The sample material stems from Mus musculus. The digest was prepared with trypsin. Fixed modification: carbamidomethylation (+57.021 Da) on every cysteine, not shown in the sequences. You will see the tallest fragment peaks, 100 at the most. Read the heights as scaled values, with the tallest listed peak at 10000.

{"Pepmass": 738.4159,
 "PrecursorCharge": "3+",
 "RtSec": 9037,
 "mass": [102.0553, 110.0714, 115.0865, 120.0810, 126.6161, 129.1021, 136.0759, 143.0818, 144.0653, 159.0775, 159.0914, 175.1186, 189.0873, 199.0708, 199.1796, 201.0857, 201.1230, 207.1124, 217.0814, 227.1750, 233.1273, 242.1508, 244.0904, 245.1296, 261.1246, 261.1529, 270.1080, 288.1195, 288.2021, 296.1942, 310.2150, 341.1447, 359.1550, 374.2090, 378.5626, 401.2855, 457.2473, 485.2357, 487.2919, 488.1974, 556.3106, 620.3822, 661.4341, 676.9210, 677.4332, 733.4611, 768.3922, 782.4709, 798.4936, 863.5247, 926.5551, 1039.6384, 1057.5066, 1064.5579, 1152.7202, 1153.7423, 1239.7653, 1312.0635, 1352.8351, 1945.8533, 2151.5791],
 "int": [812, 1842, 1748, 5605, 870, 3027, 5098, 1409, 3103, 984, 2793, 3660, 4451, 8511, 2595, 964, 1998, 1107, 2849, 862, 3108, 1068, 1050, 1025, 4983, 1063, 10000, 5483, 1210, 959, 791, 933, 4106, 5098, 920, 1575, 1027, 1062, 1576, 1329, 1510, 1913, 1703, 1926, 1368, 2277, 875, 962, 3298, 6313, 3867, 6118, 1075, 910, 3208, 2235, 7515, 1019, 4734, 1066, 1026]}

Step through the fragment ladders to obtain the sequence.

The precursor at m/z 738.4159, charge 3+, has a neutral mass of 2212.226 Da.

From the C-terminus, the y series, with water plus one proton (19.018) as its origin:
y1 175.1186: +156.1008 = R
y2 288.2021: +113.0835 = L/I
y3 401.2855: +113.0834 = L/I
y5 661.4341: +260.1486 = tentatively F + L/I, order unknown
y6 798.4936: +137.0595 = H
y7 926.5551: +128.0615 = Q
y8 1039.6384: +113.0833 = L/I
y9 1152.7202: +113.0818 = L/I
y10 1239.7653: +87.0451 = S
y11 1352.8351: +113.0698 = L/I
Final y -> MH+: 860.40 = an unassigned stretch

b ladder (N-terminus first), start = proton (1.007):
b2 217.0814: +216.0741 = tentatively D + T, or E + S, order unknown
b3 288.1195: +71.0381 = A
b4 359.1550: +71.0355 = A
b5 488.1974: +129.0424 = E

From b 488.1974, y 1352.8351 and the neutral mass: 373.21 = an unassigned stretch

The steps fix [216.0741 Da]AAE[373.21 Da]LSLLQH[260.1486 Da]LLR, where a mass stands for residues that they leave open. L = Leu or Ile.

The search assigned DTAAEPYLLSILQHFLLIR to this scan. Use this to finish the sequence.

DT weighs 216.075, for the gap of 216.0741.
PYL weighs 373.200, for the gap of 373.21.
FL weighs 260.152, for the gap of 260.1486.
The peptide's calculated mass is 2212.226 Da.

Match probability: 0.99
Peaks accounted for: y(1)+ (175.12) | y(2)+ (288.20) | y(3)+ (401.29) | y(5)+ (661.43) | y(6)+ (798.49) | y(7)+ (926.56) | y(8)+ (1039.64) | y(9)+ (1152.72) | y(10)+ (1239.77) | y(10)++ (620.38) | y(11)+ (1352.84) | y(11)++ (676.92) | y(12)++ (733.46) | y(14)++ (863.52) | b(2)+ (217.08) | b(3)+ (288.12) | b(4)+ (359.16) | b(5)+ (488.20) | b(2)-H2O+ (199.07) | b(3)-H2O+ (270.11) | b(4)-H2O+ (341.14) | b(14)-NH3++ (768.39) | a(2)+ (189.09) | AA-CO internal (115.09) | AA internal (143.08) | LL-CO internal (199.18) | AE internal (201.09) | LS internal (201.12) | LL internal (227.18) | PY-CO internal (233.13) | LQ internal (242.15) | PY internal (261.12) | PYL internal (374.21) | PYLL internal (487.29) | imm E (102.06) | imm H (110.07) | imm F (120.08) | imm Y (136.08)